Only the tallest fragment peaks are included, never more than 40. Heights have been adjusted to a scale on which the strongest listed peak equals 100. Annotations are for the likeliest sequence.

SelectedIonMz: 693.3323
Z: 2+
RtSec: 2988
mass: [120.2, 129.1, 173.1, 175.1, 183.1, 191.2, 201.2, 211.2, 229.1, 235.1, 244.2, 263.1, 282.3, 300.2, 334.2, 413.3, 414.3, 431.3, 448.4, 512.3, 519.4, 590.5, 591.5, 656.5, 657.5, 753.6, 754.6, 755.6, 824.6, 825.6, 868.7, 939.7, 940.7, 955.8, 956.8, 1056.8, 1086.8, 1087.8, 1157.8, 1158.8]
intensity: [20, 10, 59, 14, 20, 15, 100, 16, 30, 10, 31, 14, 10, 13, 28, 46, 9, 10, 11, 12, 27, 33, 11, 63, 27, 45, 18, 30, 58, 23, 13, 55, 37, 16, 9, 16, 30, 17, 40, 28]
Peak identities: imm. F (120.2), y1 (175.1), a2 (201.2), b2-H2O (211.2), b2 (229.1), b3-H2O (282.3), b3 (300.2), y3-NH3 (431.3), y3 (448.4), y4 (519.4), y5 (590.5), y5 13C (591.5), y6 (753.6), y6 13C (754.6), y7 (824.6), y7 13C (825.6), y8 (939.7), y8 13C (940.7), y9 (1086.8), y9 13C (1087.8), y10 (1157.8), y10 13C (1158.8)
Peptide matches: {"EVAFDAYAAC[Carbamidomethyl]LR": 0.99}
Cleavages seen: 9 of 11 | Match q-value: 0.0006 | Measured neutral mass: 1384.650 Da

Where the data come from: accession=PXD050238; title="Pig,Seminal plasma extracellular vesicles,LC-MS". The sample originates from Sus scrofa domesticus. The sample: strain: Yorkshire; material: seminal plasma extracellular vesicles; extract: ultracentrifugation-isolated vesicles, urea lysis, FASP trypsin digest. The proteins underwent trypsin digestion. Instrument used: Orbitrap Fusion. Fragmentation used: HCD. Low-resolution MS/MS; allow 0.5 m/z on fragment masses.